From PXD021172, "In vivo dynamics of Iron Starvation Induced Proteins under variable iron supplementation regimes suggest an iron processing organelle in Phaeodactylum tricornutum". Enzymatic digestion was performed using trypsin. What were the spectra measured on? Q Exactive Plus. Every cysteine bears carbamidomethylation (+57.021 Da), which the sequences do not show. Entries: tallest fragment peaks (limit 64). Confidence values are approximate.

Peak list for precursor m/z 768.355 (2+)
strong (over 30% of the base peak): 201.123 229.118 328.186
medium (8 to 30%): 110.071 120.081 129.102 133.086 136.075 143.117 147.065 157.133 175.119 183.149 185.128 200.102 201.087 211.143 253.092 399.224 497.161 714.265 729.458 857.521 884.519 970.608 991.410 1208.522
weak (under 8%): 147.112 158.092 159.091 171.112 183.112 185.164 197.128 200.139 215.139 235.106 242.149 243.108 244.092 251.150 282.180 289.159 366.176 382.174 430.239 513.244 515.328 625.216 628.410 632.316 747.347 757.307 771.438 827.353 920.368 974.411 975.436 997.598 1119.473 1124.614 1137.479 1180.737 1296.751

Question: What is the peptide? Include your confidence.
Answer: DLVAYFLHDEDQA, 99%

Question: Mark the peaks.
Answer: imm H = 110.071; imm F = 120.081; imm Y = 136.075; internal VA-CO = 143.117; internal VA = 171.112; y2-H2O = 200.102; y2-NH3 = 201.087; a2 = 201.123; b2 = 229.118; internal AY = 235.106; internal DQ = 244.092; internal LH = 251.150; internal HD = 253.092; b3 = 328.186; internal LHD = 366.176; internal AYF = 382.174; b4 = 399.224; internal HDED = 497.161; internal FLHD = 513.244; y6 = 714.265; y7 = 827.353; y8 = 974.411; y9-H2O = 1119.473; y9 = 1137.479; y10 = 1208.522
Probable second peptide in the scan: ALTGDGTKPLVAPILQTLLLNR (3+, m/z 768.79): y1 = 175.119; b2 = 185.128; y2 = 289.159; y4 = 515.328; y5 = 628.410; y6 = 729.458; y7 = 857.521; y8 = 970.608; y10 = 1180.737